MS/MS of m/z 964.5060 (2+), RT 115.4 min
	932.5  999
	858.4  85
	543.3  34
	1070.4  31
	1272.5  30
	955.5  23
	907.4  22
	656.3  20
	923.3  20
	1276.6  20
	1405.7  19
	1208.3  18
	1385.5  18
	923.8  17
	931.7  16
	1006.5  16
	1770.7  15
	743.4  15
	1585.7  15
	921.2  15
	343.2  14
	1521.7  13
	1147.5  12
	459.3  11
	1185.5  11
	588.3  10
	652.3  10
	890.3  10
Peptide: (tmt)-LAEISDVW(kyn)EEM(ox)K(tmt) (0.85)
Molecular formula: C79[13C]8H140N16[15N]2O28S
Share of listed intensity explained: 20%
Bond coverage: 7 of 11
Neutral mass: 1926.997 Da
Ions assigned: 652.3 y3+ | 1070.4 y6+ | 1272.5 y8+ | 343.2 b1+ | 543.3 b3+ | 656.3 b4+ | 743.4 b5+ | 858.4 b6+ | 1276.6 b9+ | 1405.7 b10+ | 955.5 parent-H2O++

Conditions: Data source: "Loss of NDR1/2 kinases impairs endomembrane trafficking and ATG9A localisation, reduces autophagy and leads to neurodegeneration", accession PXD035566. Organism of origin: Mus musculus. Experimental condition: strain: C57BL/6J background; material: hippocampus; time: postnatal day 20; extract: total proteome (phospho-enrichment flow-through), high-pH reversed-phase fraction; tmt mix: 5 control and 5 Ndr1/2 double knockout hippocampi; fraction: high-pH fraction 4. The digest was prepared with trypsin. Instrument = Orbitrap Eclipse; fragmentation = CID. MS2 resolution: low (0.5 m/z tolerance).